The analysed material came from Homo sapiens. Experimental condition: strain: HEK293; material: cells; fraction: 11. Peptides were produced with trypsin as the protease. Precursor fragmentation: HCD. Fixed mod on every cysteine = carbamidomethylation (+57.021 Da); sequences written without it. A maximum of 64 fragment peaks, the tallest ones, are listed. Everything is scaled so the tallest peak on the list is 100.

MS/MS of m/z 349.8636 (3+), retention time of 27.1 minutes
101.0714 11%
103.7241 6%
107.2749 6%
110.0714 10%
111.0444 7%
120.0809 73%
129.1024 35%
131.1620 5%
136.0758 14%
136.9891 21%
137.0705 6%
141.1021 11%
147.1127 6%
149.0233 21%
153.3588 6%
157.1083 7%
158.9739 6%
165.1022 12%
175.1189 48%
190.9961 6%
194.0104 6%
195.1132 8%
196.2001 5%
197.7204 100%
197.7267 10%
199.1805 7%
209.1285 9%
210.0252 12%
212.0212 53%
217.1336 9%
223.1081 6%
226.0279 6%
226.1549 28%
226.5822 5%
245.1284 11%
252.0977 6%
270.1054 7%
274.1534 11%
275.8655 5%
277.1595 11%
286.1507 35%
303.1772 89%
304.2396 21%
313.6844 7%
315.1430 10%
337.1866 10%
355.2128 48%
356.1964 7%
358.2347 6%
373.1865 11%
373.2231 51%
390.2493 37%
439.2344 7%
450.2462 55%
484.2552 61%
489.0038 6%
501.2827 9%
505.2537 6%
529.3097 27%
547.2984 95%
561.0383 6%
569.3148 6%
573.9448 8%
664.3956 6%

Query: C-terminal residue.
Arginine (R).

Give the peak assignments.
175.1189 is y1, 303.1772 is y2, 450.2462 is y3, 547.2984 is y4, 274.1534 is y4++, 226.1549 is b2, 373.2231 is b3, 501.2827 is b4, 157.1083 is y1-H2O, 286.1507 is y2-NH3, 209.1285 is b2-NH3, 355.2128 is b3-H2O, 356.1964 is b3-NH3, 484.2552 is b4-NH3, 217.1336 is int PF-CO, 245.1284 is int PF, 373.1865 is int PFQ, 101.0714 is immonium Q, 120.0809 is immonium F

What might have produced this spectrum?
KPFQPFQR, confident, 99%

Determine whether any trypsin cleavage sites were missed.
Missed sites: 0.

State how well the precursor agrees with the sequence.
Calculation gives m/z 349.8627, hence an error of +2.7 ppm.

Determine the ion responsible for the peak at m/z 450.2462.
The peak at m/z 450.2462 is y3: the last 3 residues (FQR), charge 1+.